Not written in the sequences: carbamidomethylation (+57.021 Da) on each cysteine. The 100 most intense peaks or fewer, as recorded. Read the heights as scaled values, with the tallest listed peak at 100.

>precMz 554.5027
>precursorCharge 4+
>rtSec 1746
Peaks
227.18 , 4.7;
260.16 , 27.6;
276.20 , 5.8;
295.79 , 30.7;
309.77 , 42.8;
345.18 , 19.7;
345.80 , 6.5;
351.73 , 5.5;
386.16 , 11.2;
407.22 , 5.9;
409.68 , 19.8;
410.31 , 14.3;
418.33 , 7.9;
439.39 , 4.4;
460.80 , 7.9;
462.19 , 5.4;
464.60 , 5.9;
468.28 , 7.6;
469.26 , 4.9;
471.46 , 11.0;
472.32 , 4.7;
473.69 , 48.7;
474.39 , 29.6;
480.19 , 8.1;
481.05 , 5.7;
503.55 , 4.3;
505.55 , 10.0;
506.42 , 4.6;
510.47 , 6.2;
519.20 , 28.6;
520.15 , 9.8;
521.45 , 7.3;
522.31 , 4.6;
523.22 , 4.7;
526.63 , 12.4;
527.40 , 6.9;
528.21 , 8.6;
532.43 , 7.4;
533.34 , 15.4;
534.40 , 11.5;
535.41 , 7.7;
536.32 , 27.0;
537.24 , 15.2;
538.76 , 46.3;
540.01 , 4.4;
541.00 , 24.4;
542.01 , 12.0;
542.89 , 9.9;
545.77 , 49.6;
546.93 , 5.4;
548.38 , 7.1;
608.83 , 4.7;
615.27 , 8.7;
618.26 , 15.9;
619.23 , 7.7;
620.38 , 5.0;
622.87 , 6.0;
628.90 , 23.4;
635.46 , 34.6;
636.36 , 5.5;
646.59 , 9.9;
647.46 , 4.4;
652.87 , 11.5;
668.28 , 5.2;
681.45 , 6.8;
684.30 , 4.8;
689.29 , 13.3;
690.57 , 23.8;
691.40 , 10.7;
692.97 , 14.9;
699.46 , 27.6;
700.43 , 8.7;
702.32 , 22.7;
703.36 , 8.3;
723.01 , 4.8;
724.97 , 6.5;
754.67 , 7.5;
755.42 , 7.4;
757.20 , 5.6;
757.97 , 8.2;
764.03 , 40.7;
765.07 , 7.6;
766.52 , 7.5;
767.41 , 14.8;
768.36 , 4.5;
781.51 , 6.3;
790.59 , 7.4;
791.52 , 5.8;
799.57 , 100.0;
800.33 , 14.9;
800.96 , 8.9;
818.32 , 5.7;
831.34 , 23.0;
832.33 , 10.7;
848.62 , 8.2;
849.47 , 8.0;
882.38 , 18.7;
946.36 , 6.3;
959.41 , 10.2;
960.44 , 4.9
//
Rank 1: EHHDVAEQYFQESM(+15.99)AHLK
Match confidence: very high
Runners-up: none in contention
Modifications: oxidation on M14 | Formula: C96H139N27O32S | Calculated mass: 2213.9800 Da | Bond coverage: 11 of 17 | Specificity: one end was not made by the enzyme | Residues the ladder does not order: E1-D4, Y9-F10, A15-H16, L17-K18
Annotation: 260.16 = y2+, 468.28 = y4+, 615.27 = y5+, 702.32 = y6+, 831.34 = y7+, 959.41 = y8+, 480.19 = y8++, 635.46 = y10++, 699.46 = y11++, 764.03 = y12++, 799.57 = y13++, 519.20 = b4+, 618.26 = b5+, 309.77 = b5++, 689.29 = b6+, 345.18 = b6++, 818.32 = b7+, 409.68 = b7++, 946.36 = b8+, 473.69 = b8++, 628.90 = b10++, 692.97 = b11++, 800.96 = b13++, 386.16 = b3-H2O+, 520.15 = b4+ 13C, 619.23 = b5+ 13C, 703.36 = y6+ 13C, 832.33 = y7+ 13C, 960.44 = y8+ 13C

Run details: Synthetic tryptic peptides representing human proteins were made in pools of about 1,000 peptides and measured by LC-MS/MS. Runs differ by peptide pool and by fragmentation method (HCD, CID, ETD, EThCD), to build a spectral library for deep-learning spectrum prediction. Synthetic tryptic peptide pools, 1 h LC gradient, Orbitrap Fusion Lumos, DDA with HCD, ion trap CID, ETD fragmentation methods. The sample: run type: standard; material: synthetic tryptic peptide pool. Precursors were fragmented using CID. Fragments were measured at unit resolution, so match them within 0.5 m/z. The peptides are synthetic standards.